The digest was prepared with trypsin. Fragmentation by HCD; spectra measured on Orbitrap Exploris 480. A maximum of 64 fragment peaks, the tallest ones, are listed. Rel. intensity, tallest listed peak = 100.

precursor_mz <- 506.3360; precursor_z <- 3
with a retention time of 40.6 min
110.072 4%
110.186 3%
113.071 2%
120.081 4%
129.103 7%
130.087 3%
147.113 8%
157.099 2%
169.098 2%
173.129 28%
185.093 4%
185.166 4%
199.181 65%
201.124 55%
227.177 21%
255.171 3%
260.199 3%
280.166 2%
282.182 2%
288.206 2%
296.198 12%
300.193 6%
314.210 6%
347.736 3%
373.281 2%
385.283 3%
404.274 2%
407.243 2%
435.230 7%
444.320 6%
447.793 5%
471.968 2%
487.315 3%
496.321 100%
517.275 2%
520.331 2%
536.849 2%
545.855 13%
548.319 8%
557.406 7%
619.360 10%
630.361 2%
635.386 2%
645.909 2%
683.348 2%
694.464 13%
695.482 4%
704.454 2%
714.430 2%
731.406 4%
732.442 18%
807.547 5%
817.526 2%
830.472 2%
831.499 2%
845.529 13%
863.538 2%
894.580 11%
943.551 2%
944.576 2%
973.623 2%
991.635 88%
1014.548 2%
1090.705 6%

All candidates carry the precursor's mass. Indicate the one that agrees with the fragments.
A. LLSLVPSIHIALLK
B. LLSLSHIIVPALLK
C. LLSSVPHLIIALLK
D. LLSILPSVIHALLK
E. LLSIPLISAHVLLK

The answer is A, LLSLVPSIHIALLK. Looking at matched b and y ions, we get 18 for A, 9 for B, 8 for C, 11 for D and 8 for E.

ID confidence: 0.99
Ions assigned: 110.07 [H immonium]; 129.10 [y1-18]; 130.09 [y1-17]; 147.11 [y1]; 157.10 [int. PS-28]; 173.13 [int. LS-28]; 185.09 [int. PS]; 199.18 [a2]; 201.12 [int. LS]; 227.18 [b2]; 260.20 [y2]; 282.18 [int. SLV-18]; 296.20 [b3-18]; 300.19 [int. SLV]; 314.21 [b3]; 347.74 [y6^2]; 373.28 [y3]; 404.27 [y7^2]; 444.32 [y4]; 447.79 [y8^2]; 487.32 [y9-18^2]; 496.32 [y9^2]; 536.85 [y10-18^2]; 545.86 [y10^2]; 548.32 [int. PSIHI]; 557.41 [y5]; 619.36 [int. PSIHIA]; 645.91 [y12^2]; 694.46 [y6]; 807.55 [y7]; 894.58 [y8]; 973.62 [y9-18]; 991.64 [y9]; 1090.71 [y10]